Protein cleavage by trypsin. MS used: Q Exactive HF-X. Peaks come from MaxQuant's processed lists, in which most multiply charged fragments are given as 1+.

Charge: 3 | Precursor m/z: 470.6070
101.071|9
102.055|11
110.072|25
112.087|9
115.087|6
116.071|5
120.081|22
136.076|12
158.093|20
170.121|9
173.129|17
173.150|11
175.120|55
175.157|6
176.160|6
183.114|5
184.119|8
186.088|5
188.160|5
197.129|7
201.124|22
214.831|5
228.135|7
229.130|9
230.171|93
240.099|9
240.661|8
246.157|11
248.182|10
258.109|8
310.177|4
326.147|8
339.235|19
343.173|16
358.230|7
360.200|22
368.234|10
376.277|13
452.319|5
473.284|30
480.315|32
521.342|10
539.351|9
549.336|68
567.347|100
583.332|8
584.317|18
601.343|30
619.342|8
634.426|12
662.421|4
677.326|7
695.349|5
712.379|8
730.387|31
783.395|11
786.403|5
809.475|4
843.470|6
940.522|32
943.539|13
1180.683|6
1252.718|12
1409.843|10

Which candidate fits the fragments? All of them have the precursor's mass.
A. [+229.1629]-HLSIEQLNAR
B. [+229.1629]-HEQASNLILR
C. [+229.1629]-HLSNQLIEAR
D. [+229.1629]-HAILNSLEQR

A - [+229.1629]-HLSIEQLNAR. Ion matches (b and y): 12 for A, 3 for B, 7 for C and 2 for D.

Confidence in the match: high
Fragment assignments:
immonium Q 101.071
immonium E 102.055
immonium H 110.072
immonium R-NH3 112.087
y1-NH3 158.093
LS-CO internal 173.129
y1 175.120
LS-H2O internal 183.114
b1++ 184.119
NA internal 186.088
LS internal 201.124
LN internal 228.135
y2-NH3 229.130
cleaved tag 230.171
EQ-H2O internal 240.099
b2++ 240.661
y2 246.157
EQ internal 258.109
a1 339.235
y3-NH3 343.173
y3 360.200
a2 452.319
y4 473.284
b2 480.315
a3 539.351
b3-H2O 549.336
b3 567.347
y5-NH3 584.317
y5 601.343
b4-H2O 662.421
y6-H2O 712.379
y6 730.387
b5 809.475
y7 843.470